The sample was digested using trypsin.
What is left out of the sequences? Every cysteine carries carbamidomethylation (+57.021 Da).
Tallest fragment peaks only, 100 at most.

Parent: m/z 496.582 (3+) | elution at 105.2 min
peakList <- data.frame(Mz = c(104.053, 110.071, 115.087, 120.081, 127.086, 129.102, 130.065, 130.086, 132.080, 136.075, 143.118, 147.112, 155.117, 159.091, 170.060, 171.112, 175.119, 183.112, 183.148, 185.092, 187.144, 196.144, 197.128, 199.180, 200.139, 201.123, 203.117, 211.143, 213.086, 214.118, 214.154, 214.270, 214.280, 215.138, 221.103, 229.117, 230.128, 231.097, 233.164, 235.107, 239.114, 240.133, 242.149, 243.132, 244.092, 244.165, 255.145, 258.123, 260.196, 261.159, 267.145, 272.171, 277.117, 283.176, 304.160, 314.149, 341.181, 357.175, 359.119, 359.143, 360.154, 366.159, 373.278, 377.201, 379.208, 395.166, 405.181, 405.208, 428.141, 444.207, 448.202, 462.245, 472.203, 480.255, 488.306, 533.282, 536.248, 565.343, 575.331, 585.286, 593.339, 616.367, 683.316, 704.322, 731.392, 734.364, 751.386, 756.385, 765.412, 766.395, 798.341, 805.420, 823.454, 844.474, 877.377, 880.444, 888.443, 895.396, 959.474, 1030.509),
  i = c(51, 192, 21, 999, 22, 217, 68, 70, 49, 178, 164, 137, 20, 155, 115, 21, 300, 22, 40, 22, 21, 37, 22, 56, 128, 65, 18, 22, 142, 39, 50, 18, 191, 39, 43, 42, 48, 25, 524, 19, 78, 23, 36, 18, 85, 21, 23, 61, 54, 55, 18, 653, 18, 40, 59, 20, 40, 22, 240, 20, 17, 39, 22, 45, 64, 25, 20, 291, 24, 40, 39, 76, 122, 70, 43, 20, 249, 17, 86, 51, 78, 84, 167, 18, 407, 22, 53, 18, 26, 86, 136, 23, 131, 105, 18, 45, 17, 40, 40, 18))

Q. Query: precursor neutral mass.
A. Neutral mass: 1486.724 Da; formula: (m/z − 1.00728) × 3.

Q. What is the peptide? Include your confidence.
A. LQHTLPDFMTER (0.99)

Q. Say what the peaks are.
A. 104.053 -> imm(M), 110.071 -> imm(H), 120.081 -> imm(F), 175.119 -> y1, 214.154 -> a2, 242.149 -> b2, 304.160 -> y2, 360.154 -> int PDF, 379.208 -> b3, 405.208 -> y3, 448.202 -> y7++, 462.245 -> b4-H2O, 480.255 -> b4, 536.248 -> y4, 565.343 -> a5, 575.331 -> b5-H2O, 593.339 -> b5, 683.316 -> y5, 798.341 -> y6, 805.420 -> b7, 877.377 -> y7-H2O, 895.396 -> y7

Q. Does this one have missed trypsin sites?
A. No missed sites.

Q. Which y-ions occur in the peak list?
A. y1, y2, y3, y4, y5, y6 and y7.